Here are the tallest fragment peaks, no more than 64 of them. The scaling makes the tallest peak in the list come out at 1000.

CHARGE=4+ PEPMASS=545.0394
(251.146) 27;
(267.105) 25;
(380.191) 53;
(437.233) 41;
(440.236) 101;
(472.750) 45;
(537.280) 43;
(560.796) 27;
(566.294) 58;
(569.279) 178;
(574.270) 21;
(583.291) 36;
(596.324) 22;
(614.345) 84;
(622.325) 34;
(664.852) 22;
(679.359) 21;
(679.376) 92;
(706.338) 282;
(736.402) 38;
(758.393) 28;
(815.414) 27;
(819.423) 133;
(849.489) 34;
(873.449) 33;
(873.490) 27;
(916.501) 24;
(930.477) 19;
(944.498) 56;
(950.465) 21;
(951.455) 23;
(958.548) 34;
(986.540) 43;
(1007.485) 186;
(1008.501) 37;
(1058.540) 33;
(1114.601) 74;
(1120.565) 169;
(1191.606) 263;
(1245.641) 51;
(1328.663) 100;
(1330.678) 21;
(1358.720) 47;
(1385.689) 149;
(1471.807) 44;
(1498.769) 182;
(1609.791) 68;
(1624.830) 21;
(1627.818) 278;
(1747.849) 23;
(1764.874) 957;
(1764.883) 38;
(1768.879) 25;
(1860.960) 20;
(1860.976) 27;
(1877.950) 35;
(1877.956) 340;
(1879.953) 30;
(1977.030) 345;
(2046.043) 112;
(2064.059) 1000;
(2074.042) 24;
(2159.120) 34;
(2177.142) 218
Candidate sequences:
  ISVIHEIGHALGMIHEHQR | 99%
Modified residues: none
Elemental formula: C95H153N31O26S
Calculated monoisotopic mass: 2176.1324 Da
Error: -1.8 ppm
Cleavages seen: 16 of 18
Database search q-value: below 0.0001
Order not fixed by the main ion series: H17-R19
Peaks accounted for:
* 440.236 = y3+ +HQR
* 569.279 = y4+ +E
* 706.338 = y5+ +H
* 819.423 = y6+ +I
* 950.465 = y7+ +M
* 1007.485 = y8+ +G
* 1120.565 = y9+ +L
* 1191.606 = y10+ +A
* 1328.663 = y11+ +H
* 1385.689 = y12+ +G
* 1498.769 = y13+ +I
* 1627.818 = y14+ +E
* 1764.874 = y15+ +H
* 1877.956 = y16+ +I
* 1977.030 = y17+ +V
* 2064.059 = y18+ +S
* 679.376 = b6+
* 849.489 = b8+ +IG
* 986.540 = b9+ +H
* 614.345 = b12++ +ALG
* 1358.720 = b13+ +M
* 1471.807 = b14+ +I
* 736.402 = b14++
* 1609.791 = y14-H2O+
* 1747.849 = y15-NH3+
* 930.477 = y16-H2O++
* 2046.043 = y18-H2O+
* 958.548 = a9+
* 2177.142 = prec+
* 380.191 = int IHE

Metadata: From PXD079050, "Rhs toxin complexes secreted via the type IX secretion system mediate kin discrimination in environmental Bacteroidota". Sample from Chryseobacterium nematophagum. Conditions of this sample: material: culture supernatant (secreted proteins); genotype: wild type; time: overnight culture; extract: TCA precipitation. Digestion protease: trypsin. Tandem mass spectra were obtained on timsTOF HT.